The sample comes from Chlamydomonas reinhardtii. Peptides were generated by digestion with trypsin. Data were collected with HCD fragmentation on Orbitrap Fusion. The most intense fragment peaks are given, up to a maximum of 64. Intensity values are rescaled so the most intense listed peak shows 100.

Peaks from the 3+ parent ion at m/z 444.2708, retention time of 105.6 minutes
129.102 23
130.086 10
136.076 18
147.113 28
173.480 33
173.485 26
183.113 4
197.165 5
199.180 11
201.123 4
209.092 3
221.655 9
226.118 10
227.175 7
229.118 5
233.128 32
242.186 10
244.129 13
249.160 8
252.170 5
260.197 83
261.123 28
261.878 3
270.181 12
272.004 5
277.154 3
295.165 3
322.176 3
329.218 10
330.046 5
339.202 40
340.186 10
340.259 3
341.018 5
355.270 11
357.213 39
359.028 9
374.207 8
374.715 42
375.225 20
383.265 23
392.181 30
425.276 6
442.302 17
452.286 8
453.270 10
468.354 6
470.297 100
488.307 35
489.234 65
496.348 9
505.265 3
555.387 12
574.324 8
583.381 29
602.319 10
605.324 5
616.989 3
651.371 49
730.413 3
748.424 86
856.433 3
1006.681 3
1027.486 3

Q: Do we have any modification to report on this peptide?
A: No, there is none to report.

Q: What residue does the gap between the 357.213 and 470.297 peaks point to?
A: The match is leucine or isoleucine (L/I): gap 113.084, residue mass 113.084.

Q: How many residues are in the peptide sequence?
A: 11 residues.

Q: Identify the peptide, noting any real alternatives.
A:
* DKLILPYLDLK (high)

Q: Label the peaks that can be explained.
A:
mz,ion
129.102,y1-H2O
130.086,y1-NH3
136.076,Y immonium
147.113,y1
199.180,internal LI-CO
201.123,internal LD-CO
226.118,b2-H2O
227.175,internal LI
229.118,internal LD
233.128,internal PY-CO
242.186,y2-H2O
244.129,b2
249.160,internal YL-CO
260.197,y2
261.123,internal PY
277.154,internal YL
329.218,a3
339.202,b3-H2O
340.186,b3-NH3
340.259,internal LIL
355.270,internal KLI
357.213,b3
374.207,internal LPY
374.715,y6^2
375.225,y3
392.181,internal YLD
442.302,a4
452.286,b4-H2O
453.270,b4-NH3
468.354,internal KLIL
470.297,b4
488.307,y4
489.234,internal PYLD
505.265,internal YLDL
555.387,a5
583.381,b5
602.319,internal PYLDL
651.371,y5
730.413,y6-H2O
748.424,y6

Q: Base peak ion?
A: Peak m/z 470.297 -> b4: the first 4 residues (DKLI), charge 1+.

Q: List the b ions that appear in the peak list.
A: b2, b3, b4 and b5.